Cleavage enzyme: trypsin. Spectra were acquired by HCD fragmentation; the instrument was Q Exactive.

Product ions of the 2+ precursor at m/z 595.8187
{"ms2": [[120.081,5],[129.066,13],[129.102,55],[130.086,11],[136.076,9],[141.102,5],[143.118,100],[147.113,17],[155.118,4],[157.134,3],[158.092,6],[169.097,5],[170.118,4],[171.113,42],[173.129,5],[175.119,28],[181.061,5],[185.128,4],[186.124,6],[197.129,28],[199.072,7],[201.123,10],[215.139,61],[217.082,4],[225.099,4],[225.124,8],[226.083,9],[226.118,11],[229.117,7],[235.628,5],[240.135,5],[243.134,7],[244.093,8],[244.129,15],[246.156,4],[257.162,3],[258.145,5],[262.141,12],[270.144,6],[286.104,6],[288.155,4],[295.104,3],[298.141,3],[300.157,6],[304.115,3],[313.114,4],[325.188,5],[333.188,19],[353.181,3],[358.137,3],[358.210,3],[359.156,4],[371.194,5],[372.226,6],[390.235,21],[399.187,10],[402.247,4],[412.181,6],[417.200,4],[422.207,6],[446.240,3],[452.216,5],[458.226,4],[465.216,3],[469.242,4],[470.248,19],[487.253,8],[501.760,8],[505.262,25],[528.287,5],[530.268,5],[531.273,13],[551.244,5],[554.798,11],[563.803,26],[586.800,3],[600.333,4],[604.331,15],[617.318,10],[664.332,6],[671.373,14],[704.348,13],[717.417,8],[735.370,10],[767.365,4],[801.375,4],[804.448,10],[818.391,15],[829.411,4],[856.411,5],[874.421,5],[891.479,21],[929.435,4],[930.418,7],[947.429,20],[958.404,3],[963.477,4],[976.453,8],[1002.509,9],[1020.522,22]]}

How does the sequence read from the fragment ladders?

Precursor at m/z 595.8187 and 2+, hence neutral mass 1189.623 Da.

Stepping through the y ions from the C-terminus, beginning from water plus a proton (19.018):
y1 147.113: +128.095 = K
y2 262.141: +115.028 = D
y3 390.235: +128.094 = K
y4 505.262: +115.027 = D
y5 604.331: +99.069 = V
y6 717.417: +113.086 = L/I
y7 804.448: +87.031 = S
y8 891.479: +87.031 = S
y9 1020.522: +129.043 = E
MH+ minus the last y ion: 170.11 = a gap that may be A + V, or G + L/I (this step gives no order)

b series from the N-terminal end, starting value H+ (1.007):
b2 171.113: +170.106 = a gap that may be A + V, or G + L/I (this step gives no order)
b3 300.157: +129.044 = E

Reading, N- to C-terminus: [gap 170.106]ESSLVDKDK (unresolved stretches are given as masses). Each L may be isoleucine.

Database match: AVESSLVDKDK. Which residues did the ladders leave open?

170.106 = AV (calculated 170.106)
Peptide mass: 1189.619 Da (calculated).

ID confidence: almost certain
Annotation:
147.11 y1 +K
262.14 y2 +D
390.24 y3 +K
505.26 y4 +D
604.33 y5 +V
717.42 y6 +L
804.45 y7 +S
891.48 y8 +S
446.24 y8^2
1020.52 y9 +E
171.11 b2 +AV
300.16 b3 +E
129.10 y1-H2O
130.09 y1-NH3
244.13 y2-H2O
372.23 y3-H2O
487.25 y4-H2O
1002.51 y9-H2O
501.76 y9-H2O^2
143.12 a2
270.14 internal SSL-H2O
286.10 internal ESS-H2O
288.16 internal SSL
304.12 internal ESS
359.16 internal DKD
417.20 internal ESSL
458.23 internal VDKD